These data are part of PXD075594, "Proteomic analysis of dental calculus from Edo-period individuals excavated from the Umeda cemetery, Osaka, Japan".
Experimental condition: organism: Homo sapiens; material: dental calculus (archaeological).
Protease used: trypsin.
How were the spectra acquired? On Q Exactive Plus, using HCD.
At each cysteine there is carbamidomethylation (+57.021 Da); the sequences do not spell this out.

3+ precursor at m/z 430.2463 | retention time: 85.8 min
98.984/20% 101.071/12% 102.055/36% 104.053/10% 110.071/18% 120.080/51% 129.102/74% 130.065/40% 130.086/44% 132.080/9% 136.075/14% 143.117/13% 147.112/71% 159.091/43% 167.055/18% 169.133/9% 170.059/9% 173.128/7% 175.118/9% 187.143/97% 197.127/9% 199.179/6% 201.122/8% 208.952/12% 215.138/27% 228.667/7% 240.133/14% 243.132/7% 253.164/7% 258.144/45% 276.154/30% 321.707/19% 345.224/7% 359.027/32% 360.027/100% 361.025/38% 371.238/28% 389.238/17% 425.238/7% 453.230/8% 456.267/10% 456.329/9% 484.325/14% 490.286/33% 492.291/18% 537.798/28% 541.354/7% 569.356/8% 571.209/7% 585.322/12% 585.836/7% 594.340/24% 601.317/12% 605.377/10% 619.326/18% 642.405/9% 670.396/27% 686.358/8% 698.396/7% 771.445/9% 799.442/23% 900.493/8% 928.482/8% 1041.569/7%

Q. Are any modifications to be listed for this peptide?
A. The answer is no.

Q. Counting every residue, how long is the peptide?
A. The peptide is 10 residues long.

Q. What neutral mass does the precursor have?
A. 1287.717 Da, where the mass equals 3 times (m/z − 1.00728).

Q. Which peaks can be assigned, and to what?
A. 147.112 y_1, 276.154 y_2, 389.238 y_3, 490.286 y_4, 619.326 y_5, 537.798 y_8²⁺, 594.340 y_9²⁺, 215.138 b_2, 371.238 b_3, 484.325 b_4, 670.396 b_5, 799.442 b_6, 900.493 b_7, 129.102 y_1-H2O, 130.086 y_1-NH3, 258.144 y_2-H2O, 601.317 y_5-H2O, 197.127 b_2-H2O, 187.143 a_2, 456.329 a_4, 642.405 a_5, 771.445 a_6, 243.132 int LE, 456.267 int RIW, 569.356 int LRIW, 102.055 Imm-E, 159.091 Imm-W

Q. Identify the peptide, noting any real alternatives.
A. TLRIWETLEK
Match confidence: confident

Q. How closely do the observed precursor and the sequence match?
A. Taking 430.2468 as the calculated m/z, the error equals -1.3 ppm.

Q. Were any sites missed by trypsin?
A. Missed cleavages: 1; C-terminal to R3.

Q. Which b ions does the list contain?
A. b2, b3, b4, b5, b6 and b7.

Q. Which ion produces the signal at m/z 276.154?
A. The peak at m/z 276.154 is assigned to y_2, which represents the last 2 residues (EK), charge 1+.